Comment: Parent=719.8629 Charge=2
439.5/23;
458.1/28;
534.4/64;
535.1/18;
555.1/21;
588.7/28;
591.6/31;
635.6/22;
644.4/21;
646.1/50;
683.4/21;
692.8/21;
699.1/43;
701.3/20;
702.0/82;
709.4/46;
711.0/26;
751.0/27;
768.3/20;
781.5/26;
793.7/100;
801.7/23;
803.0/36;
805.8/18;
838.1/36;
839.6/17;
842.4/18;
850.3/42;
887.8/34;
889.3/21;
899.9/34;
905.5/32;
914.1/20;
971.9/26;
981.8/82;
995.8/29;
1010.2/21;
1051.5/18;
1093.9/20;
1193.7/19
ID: TSGVLSTTGTPFDR
Confidence in the match: strong
Could also be: nothing close
Mods: none; Calculated mass: 1437.7100 Da; Precursor error: +0.9 ppm; Explained intensity: 27%; Cleavages seen: 5 of 13; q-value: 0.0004; Source protein: Protocadherin Fat 1 (FAT1, Q14517); Location: 2028-2041; Protein's organism: Homo sapiens; Precursor neutral mass: 1437.711 Da
Marked peaks:
534.4 → y4+
635.6 → y5+
711.0 → p-H2O++
793.7 → y7+
905.5 → b10+
981.8 → y9+
1193.7 → y11+

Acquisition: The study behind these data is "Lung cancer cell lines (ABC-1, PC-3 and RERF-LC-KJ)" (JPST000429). Species of origin: Homo sapiens. Conditions of this sample: strain: PC-3; material: cells; health: lung adenocarcinoma. The proteins were cleaved with trypsin. Fragmentation by CID; spectra measured on LTQ Orbitrap. The fragment scans are low resolution (about ±0.5 m/z).